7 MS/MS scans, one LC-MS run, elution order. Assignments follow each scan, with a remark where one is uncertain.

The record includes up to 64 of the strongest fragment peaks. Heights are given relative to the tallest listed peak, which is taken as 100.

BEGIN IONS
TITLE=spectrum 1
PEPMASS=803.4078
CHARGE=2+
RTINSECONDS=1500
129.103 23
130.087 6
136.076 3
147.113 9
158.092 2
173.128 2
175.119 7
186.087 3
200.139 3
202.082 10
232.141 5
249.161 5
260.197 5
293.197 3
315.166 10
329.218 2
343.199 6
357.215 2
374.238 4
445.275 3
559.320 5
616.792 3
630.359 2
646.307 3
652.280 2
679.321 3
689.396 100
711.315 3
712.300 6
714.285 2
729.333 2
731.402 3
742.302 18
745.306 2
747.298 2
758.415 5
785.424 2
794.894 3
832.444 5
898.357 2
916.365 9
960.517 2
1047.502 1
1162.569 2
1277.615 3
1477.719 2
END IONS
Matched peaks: y1 +K 147.113, y2 +I 260.197, y3 +N 374.238, y4 +A 445.275, y5 +N 559.320, y6 +A 630.359, y7 +T 731.402, y8 +T 832.444, y9 +Q 960.517, y11 +SD 1162.569, y12 +S[Formyl] 1277.615, y14 +SI 1477.719, b3 +KSI 329.218, b6 +S[Formyl]SD 646.307, b10 1047.502, b12^2 +NA 616.792, y1-H2O 129.103, y1-NH3 130.087, y3-NH3 357.215, parent-NH3^2 794.894
Ranked matches: {"KSIS[Formyl]SDQTTANANIK": "likely"}

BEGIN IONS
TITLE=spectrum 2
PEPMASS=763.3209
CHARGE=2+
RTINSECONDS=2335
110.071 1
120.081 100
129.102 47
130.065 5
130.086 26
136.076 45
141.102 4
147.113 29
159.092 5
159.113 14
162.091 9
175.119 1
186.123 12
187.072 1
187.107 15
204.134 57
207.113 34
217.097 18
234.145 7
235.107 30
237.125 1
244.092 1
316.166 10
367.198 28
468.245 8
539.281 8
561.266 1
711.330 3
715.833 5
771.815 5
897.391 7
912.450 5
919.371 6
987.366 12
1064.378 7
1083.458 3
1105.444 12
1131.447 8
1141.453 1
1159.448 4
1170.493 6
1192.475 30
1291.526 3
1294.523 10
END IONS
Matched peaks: y1 +K 147.113, y2 +G 204.134, y3 +Y 367.198, y4 +T 468.245, y5 +A 539.281, y7 +GD 711.330, y9 +GE[Cation:Na] 919.371, y11 +GE 1105.444, y12 +S 1192.475, y13 +V 1291.526, b2 +FS 235.107, b10 987.366, b12 +AT 1159.448, y1-H2O 129.102, y1-NH3 130.086, y2-H2O 186.123, y2-NH3 187.107, b2-H2O 217.097, b3-H2O 316.166, a2 207.113, int(GE) 187.072, int(GEG) 244.092, immonium F 120.081, immonium Y 136.076
Ranked matches: {"FSVSGEGEGDATYGK + a sodium ion in place of a proton (+21.982 Da) (site open)": "probable"}

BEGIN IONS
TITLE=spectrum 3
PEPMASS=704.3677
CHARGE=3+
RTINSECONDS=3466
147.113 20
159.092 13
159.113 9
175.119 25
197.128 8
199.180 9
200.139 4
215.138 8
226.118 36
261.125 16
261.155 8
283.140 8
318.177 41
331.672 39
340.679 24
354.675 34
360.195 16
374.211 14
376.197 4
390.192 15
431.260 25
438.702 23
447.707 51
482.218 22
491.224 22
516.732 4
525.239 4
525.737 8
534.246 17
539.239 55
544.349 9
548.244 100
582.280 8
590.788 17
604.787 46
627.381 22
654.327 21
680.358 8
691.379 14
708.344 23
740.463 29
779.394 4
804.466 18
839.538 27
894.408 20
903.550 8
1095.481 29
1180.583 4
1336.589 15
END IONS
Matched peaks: y1 +K 147.113, y2 +N 261.155, y3 +G 318.177, y4 +I 431.260, y5 +L 544.349, y6 +M[Oxidation] 691.379, y7 +I 804.466, b5 708.344, b5^2 354.675, b6^2 +A 390.192, b7 +D 894.408, b7^2 447.707, b8^2 +S 491.224, b9 +N 1095.481, b9^2 548.244, b10^2 +I 604.787, b11^2 +V 654.327, y6-CH4SO 627.381, y7-CH4SO 740.463, y8-CH4SO 839.538, b7-H2O^2 438.702, b8-H2O^2 482.218, b9-H2O^2 539.239, a2 215.138, int(IM[Oxidation]) 261.125, int(VIM[Oxidation]) 360.195, int(IM[Oxidation]L) 374.211
Ranked matches: {"ELRD[Carbamidomethyl]HADSNIVIM[Oxidation]LIGNK": "unlikely", "E[Carbamidomethyl]LRDHADSNIVIM[Oxidation]LIGNK": "unlikely", "ELRDH[Carbamidomethyl]ADSNIVIM[Oxidation]LIGNK": "unlikely"}
These differ only in where the modification sits.

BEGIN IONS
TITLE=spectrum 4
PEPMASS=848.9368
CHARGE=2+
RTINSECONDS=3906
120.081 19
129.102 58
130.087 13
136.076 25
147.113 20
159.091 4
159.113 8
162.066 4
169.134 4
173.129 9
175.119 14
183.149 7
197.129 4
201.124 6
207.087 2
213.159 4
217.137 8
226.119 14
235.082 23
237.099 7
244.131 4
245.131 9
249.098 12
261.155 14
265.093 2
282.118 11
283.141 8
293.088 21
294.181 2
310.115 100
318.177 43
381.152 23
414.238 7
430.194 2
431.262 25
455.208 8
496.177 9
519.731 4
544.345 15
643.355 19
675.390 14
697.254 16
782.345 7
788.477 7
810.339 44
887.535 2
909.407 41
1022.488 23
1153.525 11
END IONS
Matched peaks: y1 +K 147.113, y2 +N 261.155, y3 +G 318.177, y4 +I 431.262, y5 +L 544.345, y6 +M 675.390, y7 +I 788.477, y8 +V 887.535, b2 +D[Carbamidomethyl]H 310.115, b3 +A 381.152, b4 +D 496.177, b6 +SN 697.254, b7 +I 810.339, b8 +V 909.407, b8^2 455.208, b9 +I 1022.488, b10 +M 1153.525, y1-H2O 129.102, y1-NH3 130.087, y2-NH3 244.131, y4-NH3 414.238, a2 282.118, a7 782.345, int(IV) 213.159, int(IM-CO) 217.137, int(IM) 245.131, int(DSNI) 430.194
Ranked matches: {"D[Carbamidomethyl]HADSNIVIMLIGNK": "possible", "DH[Carbamidomethyl]ADSNIVIMLIGNK": "unlikely", "[Carbamidomethyl]-DHADSNIVIMLIGNK": "unlikely"}
These differ only in where the modification sits.

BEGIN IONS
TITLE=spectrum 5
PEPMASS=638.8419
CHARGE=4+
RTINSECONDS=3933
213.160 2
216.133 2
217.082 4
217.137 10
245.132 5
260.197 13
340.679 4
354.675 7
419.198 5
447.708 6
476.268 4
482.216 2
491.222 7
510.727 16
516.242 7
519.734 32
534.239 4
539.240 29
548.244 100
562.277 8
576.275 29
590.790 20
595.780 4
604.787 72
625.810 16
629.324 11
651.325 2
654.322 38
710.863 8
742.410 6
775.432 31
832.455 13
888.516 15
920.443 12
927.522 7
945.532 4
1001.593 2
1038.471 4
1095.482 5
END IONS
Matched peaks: y2 +LK 260.197, y4 +TD 476.268, y7 +GNK 775.432, y8 +I 888.516, y9 +L 1001.593, b5^2 354.675, b7^2 +AD 447.708, b8^2 +S 491.222, b9 +N 1095.482, b9^2 548.244, b10^2 +I 604.787, b11^2 +V 654.322, b12^2 +I 710.863, b8-H2O^2 482.216, b9-H2O^2 539.240, b10-H2O^2 595.780, int(IV) 213.160, int(TD) 217.082, int(IM-CO) 217.137, int(IM) 245.132
Ranked matches: {"ELRD[Carbamidomethyl]HADSNIVIMLIGNKTDLK": "unlikely", "ELRDHAD[Carbamidomethyl]SNIVIMLIGNKTDLK": "unlikely", "E[Carbamidomethyl]LRDHADSNIVIMLIGNKTDLK": "unlikely", "ELRDH[Carbamidomethyl]ADSNIVIMLIGNKTDLK": "unlikely"}
These differ only in where the modification sits.

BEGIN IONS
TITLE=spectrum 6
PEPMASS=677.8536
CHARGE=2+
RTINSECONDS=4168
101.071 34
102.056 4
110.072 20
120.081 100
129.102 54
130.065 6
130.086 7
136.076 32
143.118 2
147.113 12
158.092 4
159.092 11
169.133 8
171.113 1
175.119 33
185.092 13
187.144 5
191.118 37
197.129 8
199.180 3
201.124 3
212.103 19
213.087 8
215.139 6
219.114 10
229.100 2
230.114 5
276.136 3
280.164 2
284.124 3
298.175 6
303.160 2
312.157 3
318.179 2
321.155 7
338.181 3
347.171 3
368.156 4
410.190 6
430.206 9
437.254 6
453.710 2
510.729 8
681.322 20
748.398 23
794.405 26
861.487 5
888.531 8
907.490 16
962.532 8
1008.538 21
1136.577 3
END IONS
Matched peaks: y1 +R 175.119, y2 +Y 338.181, y3 +V 437.254, y5 +S[Formyl]E 681.322, y6 +L 794.405, y7 +I 907.490, y8 +T 1008.538, b2 +AF 219.114, b3 +Q 347.171, y1-NH3 158.092, y2-NH3 321.155, b4-H2O 430.206, a2 191.118, int(TI-CO) 187.144, int(TI-H2O) 197.129, int(QT-H2O) 212.103, int(TI) 215.139, int(QT) 230.114, int(FQ) 276.136, immonium Q 101.071, immonium E 102.056, immonium F 120.081, immonium Y 136.076
Ranked matches: {"AFQTILS[Formyl]EVYR": "probable"}

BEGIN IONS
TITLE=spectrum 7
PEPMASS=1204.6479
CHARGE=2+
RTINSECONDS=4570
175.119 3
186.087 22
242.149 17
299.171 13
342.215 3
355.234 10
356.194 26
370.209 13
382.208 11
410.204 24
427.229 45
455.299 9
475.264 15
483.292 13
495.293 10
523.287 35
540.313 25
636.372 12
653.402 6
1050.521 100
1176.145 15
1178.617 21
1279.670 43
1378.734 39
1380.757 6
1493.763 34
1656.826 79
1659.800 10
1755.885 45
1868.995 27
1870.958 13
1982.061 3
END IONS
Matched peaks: y1 +R 175.119, y4 +NVS 475.264, y9 1050.521, y10 +K 1178.617, y11 +T 1279.670, y12 +V 1378.734, y13 +D 1493.763, y14 +Y 1656.826, y15 +V 1755.885, y16 +L 1868.995, y17 +L 1982.061, b2 +[Carbamidomethyl]-GA 186.087, b3 +L 299.171, b4 +G 356.194, b5 +A 427.229, b6 +L 540.313, b7 +L 653.402, int(ALG) 242.149, int(LGAL) 355.234
Ranked matches: {"[Carbamidomethyl]-GALGALLVYDVTKPTTFENVSR": "possible"}

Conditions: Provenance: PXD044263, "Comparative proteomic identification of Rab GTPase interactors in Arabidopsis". Taxon: Arabidopsis thaliana. Recorded for this sample: strain: Col-0; material: roots; treatment: naphthyl acetic acid; dose: 5 µM; time: 3 days after treatment (17 days growth); medium: 0.3x Murashige and Skoog, 1% sucrose, liquid; extract: anti-GFP co-immunoprecipitation of crosslinked microsomes. The peptides result from digestion with trypsin. Instrument = Q Exactive.